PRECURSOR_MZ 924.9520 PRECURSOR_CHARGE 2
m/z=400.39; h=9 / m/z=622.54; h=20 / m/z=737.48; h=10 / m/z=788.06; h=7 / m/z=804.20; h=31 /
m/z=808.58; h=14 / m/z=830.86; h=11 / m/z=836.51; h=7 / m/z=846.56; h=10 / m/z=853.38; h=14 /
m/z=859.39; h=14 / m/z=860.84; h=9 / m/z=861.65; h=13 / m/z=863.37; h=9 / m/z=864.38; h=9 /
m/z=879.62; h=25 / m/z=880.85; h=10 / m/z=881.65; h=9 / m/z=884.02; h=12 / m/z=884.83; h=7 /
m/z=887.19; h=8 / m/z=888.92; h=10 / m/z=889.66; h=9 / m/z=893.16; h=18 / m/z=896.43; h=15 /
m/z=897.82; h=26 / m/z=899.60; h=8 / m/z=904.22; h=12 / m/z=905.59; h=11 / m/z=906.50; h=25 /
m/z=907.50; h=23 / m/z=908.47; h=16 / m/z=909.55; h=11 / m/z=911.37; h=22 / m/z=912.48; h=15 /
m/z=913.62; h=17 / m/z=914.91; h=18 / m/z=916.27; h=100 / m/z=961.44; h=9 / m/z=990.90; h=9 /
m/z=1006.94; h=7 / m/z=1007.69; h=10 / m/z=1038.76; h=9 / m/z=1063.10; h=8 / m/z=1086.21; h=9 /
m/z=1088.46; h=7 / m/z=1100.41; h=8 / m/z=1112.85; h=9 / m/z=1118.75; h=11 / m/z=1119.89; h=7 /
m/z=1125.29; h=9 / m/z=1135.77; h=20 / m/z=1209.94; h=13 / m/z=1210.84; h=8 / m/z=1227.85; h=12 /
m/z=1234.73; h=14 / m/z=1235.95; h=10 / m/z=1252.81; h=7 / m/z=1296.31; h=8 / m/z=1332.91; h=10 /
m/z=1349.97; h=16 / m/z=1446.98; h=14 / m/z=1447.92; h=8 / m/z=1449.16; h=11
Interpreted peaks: 622.54 y5, 737.48 y6, 788.06 b14++, 804.20 y14++, 808.58 y7, 860.84 y15++, 861.65 y8-H2O, 879.62 y8, 916.27 precursor-H2O++, 1007.69 y9, 1112.85 b10, 1118.75 y10-NH3, 1119.89 y10-NH3 13C, 1135.77 y10, 1227.85 b11, 1234.73 y11, 1349.97 y12
Proposed peptide: EIKEDVQQAADEAFQK
P(correct): 99%
Alternative assignments: nothing close
Modified residues: none
Calculated mass: 1847.8901 Da
Intensity explained: 37%
Neutral mass: 1847.889 Da
Stretches of unproven order: K3-E4, E12-F14, Q15-K16

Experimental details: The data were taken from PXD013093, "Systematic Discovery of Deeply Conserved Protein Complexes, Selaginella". Taxon: Selaginella moellendorffii. The sample was digested using trypsin. The mass spectrometer was Orbitrap Fusion Lumos. Expect fragment mass errors of up to 0.5 m/z.